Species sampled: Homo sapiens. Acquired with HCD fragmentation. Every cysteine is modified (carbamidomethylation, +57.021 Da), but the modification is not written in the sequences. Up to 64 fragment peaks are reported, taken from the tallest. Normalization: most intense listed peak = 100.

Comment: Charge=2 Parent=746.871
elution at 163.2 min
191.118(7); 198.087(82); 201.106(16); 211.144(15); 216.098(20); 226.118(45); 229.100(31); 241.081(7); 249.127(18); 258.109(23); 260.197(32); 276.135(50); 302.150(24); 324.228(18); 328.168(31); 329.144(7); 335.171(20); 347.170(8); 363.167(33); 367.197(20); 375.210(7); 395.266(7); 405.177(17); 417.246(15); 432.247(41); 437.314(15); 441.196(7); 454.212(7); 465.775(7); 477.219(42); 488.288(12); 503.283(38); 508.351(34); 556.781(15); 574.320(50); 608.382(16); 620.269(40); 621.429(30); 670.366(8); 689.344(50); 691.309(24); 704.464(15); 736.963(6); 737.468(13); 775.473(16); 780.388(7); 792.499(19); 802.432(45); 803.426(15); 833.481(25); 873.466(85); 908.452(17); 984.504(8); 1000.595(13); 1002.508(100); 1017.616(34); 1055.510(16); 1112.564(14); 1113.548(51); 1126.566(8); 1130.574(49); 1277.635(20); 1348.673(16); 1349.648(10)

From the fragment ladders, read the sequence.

A neutral mass of 1491.727 Da follows from the precursor at m/z 746.871 with charge 2+.

From the C-terminus, the y series, with water plus one proton (19.018) as its origin:
y2 260.197: +241.179 = a gap that fits K + L/I (order open)
y4 432.247: +172.050 = a gap that fits D + G (order open)
y5 503.283: +71.036 = A
y6 574.320: +71.037 = A
y7 689.344: +115.024 = D
y8 802.432: +113.088 = L/I
y9 873.466: +71.034 = A
y10 1002.508: +129.042 = E
y11 1130.574: +128.066 = Q
y12 1277.635: +147.061 = F
y13 1348.673: +71.038 = A
MH+ exceeds the last y ion by 144.06, corresponding to a gap that fits G + S (order open)

The b series is read from the N-terminus and starts from a proton (1.007):
b2 216.098: +215.091 = a gap that fits N + T, or Q + S (order open)
b3 363.167: +147.069 = F
b5 620.269: +257.102 = a gap that fits A + W, or C(+57.02) + P, or E + Q (order open)
b6 691.309: +71.040 = A

So far the sequence reads [144.06 Da]AFQEALDAA[172.050 Da][241.179 Da], with masses in place of the unread parts. Read L as L or I.

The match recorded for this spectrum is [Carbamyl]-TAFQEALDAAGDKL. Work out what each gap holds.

Gap 144.06 -> [Carbamyl]-T (144.053)
Gap 172.050 -> GD (172.048)
Gap 241.179 -> KL (241.179)
Peptide mass: 1491.721 Da (calculated).

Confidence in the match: 0.99
Interpreted peaks: y2 (260.197), y4 (432.247), y5 (503.283), y6 (574.320), y7 (689.344), y8 (802.432), y9 (873.466), y10 (1002.508), y11 (1130.574), y12 (1277.635), y13 (1348.673), b2 (216.098), b3 (363.167), b5 (620.269), b6 (691.309), y10-H2O (984.504), y11-H2O (1112.564), y11-NH3 (1113.548), y11-H2O++ (556.781), b2-H2O (198.087), a3 (335.171), int. QE (258.109), int. FQ (276.135), int. QEA (329.144), int. AFQ (347.170), int. FQE (405.177)